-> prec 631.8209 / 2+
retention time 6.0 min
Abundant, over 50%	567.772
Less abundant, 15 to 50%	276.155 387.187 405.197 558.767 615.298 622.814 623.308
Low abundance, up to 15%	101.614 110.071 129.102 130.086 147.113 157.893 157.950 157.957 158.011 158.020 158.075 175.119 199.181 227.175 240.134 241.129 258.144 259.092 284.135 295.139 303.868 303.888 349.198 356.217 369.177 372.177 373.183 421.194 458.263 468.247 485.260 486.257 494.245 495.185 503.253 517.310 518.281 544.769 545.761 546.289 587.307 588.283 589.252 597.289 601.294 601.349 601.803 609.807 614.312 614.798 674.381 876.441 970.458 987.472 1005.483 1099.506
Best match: TRESDRLEEK, probability 99%
Mods: none
Elemental formula: C50H87N17O21
Calculated mass: 1261.6262 Da
Precursor mass error: +0.8 ppm
Explained intensity: 46%
Bond coverage: 7 of 9
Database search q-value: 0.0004
Residues whose order the peaks leave open: T1-R2, S4-D5
Fragment matches: 147.11 [y(1)], 276.16 [y(2)], 405.20 [y(3)], 518.28 [y(4)], 674.38 [y(5)], 876.44 [y(7)], 1005.48 [y(8)], 589.25 [b(5)], 373.18 [b(6)^2+], 494.25 [b(8)^2+], 558.77 [b(9)^2+], 129.10 [y(1)-18], 130.09 [y(1)-17], 258.14 [y(2)-18], 387.19 [y(3)-18], 241.13 [b(2)-17], 970.46 [b(8)-17], 1099.51 [b(9)-17], 622.81 [precursor-18^2+], 623.31 [precursor-17^2+], 259.09 [internal EE], 372.18 [internal LEE]

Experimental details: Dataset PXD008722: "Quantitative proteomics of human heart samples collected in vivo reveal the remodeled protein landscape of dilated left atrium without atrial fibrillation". This sample is of Homo sapiens origin. Sample details: material: right atrium biopsy; clinical group: mitral valve regurgitation; fraction: 5. Peptides were produced with trypsin as the protease. Instrument: Q Exactive (fragmentation by HCD).